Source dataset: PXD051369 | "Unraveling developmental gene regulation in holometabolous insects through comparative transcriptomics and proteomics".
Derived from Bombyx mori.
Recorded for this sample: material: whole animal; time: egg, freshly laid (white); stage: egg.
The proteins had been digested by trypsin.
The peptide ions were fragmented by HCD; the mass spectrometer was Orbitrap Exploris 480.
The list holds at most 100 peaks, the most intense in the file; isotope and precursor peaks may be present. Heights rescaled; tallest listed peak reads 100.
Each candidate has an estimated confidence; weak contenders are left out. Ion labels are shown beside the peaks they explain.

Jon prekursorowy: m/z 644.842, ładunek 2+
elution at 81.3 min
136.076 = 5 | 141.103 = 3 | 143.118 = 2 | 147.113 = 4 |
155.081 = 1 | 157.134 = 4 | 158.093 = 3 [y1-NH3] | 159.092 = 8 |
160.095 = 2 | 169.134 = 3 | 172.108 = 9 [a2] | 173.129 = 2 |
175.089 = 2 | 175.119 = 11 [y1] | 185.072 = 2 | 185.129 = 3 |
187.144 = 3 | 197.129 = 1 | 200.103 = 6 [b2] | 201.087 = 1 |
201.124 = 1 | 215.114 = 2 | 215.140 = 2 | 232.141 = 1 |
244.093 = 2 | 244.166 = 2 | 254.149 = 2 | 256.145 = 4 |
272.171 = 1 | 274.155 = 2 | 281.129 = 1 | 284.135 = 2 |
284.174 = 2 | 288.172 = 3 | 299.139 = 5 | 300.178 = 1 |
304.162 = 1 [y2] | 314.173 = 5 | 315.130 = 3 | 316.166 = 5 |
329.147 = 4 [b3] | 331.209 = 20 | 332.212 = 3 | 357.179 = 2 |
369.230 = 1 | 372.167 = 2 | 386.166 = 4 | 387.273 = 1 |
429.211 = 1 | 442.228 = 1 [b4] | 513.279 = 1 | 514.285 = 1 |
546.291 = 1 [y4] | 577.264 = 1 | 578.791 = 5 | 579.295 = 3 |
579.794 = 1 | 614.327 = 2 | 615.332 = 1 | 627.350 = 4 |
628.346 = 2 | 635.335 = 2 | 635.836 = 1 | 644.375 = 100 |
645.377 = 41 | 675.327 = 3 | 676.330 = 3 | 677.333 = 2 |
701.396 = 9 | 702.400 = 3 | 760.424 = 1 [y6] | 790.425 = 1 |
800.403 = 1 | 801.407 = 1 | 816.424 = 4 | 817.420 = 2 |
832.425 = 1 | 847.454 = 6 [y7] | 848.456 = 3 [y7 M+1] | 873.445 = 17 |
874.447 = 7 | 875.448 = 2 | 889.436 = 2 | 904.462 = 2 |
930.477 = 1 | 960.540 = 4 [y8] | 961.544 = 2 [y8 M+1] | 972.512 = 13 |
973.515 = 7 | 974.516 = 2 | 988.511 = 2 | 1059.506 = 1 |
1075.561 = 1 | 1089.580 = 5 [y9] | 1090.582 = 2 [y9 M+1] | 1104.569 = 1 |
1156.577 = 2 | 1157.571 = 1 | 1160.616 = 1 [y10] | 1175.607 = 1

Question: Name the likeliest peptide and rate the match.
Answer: [Carbamidomethyl]-AAEISTILEER
Estimated confidence: 0.85

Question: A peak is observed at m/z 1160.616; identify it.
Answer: The signal at m/z 1160.616 is annotated y10: the last 10 residues (AEISTILEER), charge 1+.

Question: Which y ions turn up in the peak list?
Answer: y1, y2, y4, y6, y7, y8, y9 and y10.

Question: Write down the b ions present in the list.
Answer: b2, b3 and b4.

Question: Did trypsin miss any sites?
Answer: There are none.